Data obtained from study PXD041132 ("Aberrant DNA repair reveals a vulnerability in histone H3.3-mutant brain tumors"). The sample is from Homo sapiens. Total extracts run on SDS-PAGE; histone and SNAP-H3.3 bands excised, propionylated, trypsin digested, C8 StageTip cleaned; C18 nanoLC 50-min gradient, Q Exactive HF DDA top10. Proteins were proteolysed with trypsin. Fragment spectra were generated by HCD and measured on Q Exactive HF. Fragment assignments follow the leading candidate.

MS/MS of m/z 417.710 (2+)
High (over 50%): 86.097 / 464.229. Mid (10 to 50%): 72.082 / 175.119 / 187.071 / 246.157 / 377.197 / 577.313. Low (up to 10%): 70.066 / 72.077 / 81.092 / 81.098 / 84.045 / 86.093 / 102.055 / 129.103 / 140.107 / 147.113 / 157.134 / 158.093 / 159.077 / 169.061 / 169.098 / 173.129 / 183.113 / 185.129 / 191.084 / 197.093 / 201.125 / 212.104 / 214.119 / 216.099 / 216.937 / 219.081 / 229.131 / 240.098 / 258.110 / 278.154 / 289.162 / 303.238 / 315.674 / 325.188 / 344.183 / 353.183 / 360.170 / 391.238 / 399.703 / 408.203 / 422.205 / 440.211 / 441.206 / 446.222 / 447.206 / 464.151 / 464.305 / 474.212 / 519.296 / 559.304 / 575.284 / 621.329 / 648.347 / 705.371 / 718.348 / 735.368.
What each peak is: [(175.12, "y1 +R"), (246.16, "y2 +A"), (377.20, "y3 +M"), (464.23, "y4 +S"), (577.31, "y5 +L"), (289.16, "y5^2+"), (648.35, "y6 +A"), (705.37, "y7 +G"), (187.07, "b2 +EG"), (258.11, "b3 +A"), (158.09, "y1-17"), (229.13, "y2-17"), (360.17, "y3-17"), (446.22, "y4-18"), (447.21, "y4-17"), (559.30, "y5-18"), (315.67, "y6-18^2+"), (344.18, "y7-18^2+"), (169.06, "b2-18"), (240.10, "b3-18"), (440.21, "b5-18"), (102.06, "a1"), (159.08, "a2"), (157.13, "internal AL-28"), (173.13, "internal LS-28"), (183.11, "internal LS-18"), (185.13, "internal AL"), (191.08, "internal SM-28"), (201.13, "internal LS"), (219.08, "internal SM"), (84.05, "imm(E-18)"), (86.10, "imm(L/I)")]
Rank 1: EGALSMAR, probability 99%
Elemental formula: C33H59N11O12S
Bond coverage: 7 of 7
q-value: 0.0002
Measured neutral mass: 833.405 Da